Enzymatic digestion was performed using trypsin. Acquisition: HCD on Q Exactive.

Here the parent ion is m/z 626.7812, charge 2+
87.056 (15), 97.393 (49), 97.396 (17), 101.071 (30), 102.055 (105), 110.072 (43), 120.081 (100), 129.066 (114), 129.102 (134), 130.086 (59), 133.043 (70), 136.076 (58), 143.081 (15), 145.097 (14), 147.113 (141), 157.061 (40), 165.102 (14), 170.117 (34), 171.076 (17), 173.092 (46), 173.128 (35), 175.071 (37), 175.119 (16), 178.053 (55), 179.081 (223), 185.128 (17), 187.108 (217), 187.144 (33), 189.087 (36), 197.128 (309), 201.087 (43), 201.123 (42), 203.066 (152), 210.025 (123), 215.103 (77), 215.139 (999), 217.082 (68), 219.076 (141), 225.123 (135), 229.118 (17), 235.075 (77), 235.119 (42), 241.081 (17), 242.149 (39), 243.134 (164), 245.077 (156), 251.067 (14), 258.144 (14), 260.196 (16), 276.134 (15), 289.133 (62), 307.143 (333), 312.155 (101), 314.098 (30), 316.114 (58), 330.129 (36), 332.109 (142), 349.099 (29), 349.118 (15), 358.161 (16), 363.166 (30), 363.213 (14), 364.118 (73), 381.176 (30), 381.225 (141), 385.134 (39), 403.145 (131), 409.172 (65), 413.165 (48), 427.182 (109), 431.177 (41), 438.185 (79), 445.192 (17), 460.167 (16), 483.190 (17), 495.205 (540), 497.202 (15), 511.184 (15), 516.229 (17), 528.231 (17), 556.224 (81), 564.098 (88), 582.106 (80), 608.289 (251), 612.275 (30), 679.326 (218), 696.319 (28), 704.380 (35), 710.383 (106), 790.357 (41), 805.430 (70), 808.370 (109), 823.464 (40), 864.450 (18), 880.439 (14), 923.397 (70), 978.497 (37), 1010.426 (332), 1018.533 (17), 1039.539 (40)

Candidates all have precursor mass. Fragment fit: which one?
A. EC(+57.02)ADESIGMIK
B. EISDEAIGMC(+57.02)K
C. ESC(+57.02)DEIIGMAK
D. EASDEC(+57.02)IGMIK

B (EISDEAIGMC(+57.02)K). The counts of b and y ions that match are 2 for A, 11 for B, 2 for C and 4 for D.

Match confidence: 99%
Peak assignments: [(102.06, "a1"), (129.10, "y1-H2O"), (130.09, "y1-NH3"), (133.04, "C(cam) immonium"), (147.11, "y1"), (173.09, "internal EA-CO"), (173.13, "internal IS-CO"), (175.07, "internal SD-CO"), (185.13, "internal AI"), (201.09, "internal EA"), (201.12, "internal IS"), (203.07, "internal SD"), (215.14, "a2"), (217.08, "internal DE-CO"), (225.12, "b2-H2O"), (242.15, "internal AIG"), (243.13, "b2"), (245.08, "internal DE"), (289.13, "y2-H2O"), (307.14, "y2"), (312.16, "b3-H2O"), (314.10, "internal SDE-H2O"), (316.11, "internal DEA"), (332.11, "internal SDE"), (349.10, "internal GMC(+57.02)"), (403.15, "internal SDEA"), (427.18, "b4-H2O"), (438.19, "y3"), (445.19, "b4"), (495.21, "y4"), (497.20, "y9-NH3 2+"), (556.22, "b5-H2O"), (608.29, "y5"), (679.33, "y6"), (790.36, "y7-H2O"), (808.37, "y7"), (923.40, "y8"), (1010.43, "y9")]
Probable co-eluting peptide: DVDTITLDPHK, charge 2, m/z 627.32; its peaks: b2 215.10, b3 330.13, y3 381.23, b4 431.18, y6 710.38, y7 823.46, y9 1039.54